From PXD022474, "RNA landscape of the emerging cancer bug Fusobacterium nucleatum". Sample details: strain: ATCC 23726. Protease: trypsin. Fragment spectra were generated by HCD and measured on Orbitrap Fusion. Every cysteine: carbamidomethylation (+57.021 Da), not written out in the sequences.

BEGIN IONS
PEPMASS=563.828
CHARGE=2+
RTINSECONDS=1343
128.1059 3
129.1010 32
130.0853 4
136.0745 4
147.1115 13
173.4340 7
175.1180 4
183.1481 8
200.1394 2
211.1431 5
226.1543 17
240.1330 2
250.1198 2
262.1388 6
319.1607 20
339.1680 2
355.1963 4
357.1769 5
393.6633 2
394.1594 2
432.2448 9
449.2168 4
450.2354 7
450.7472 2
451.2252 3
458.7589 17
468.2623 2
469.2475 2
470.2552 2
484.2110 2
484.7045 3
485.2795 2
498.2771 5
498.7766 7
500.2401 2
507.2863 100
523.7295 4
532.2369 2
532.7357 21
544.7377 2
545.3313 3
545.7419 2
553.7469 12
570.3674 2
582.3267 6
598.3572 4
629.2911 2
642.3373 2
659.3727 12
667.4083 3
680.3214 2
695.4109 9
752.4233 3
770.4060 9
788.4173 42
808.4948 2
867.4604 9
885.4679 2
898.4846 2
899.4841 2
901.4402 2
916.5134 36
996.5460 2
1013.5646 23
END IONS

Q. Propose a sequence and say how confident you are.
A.
- IPKENLLGDK (99%)

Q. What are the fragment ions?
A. 147.1115 y1; 262.1388 y2; 319.1607 y3; 432.2448 y4; 545.3313 y5; 659.3727 y6; 788.4173 y7; 916.5134 y8; 458.7589 y8²⁺; 1013.5646 y9; 507.2863 y9²⁺; 211.1431 b2; 582.3267 b5; 695.4109 b6; 808.4948 b7; 129.1010 y1-H2O; 130.0853 y1-NH3; 770.4060 y7-H2O; 899.4841 y8-NH3; 996.5460 y9-NH3; 498.2771 y9-H2O²⁺; 498.7766 y9-NH3²⁺; 183.1481 a2; 226.1543 internal-PK; 339.1680 internal-ENL-H2O; 355.1963 internal-PKE; 357.1769 internal-ENL

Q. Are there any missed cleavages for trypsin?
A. The count is 1, after K3.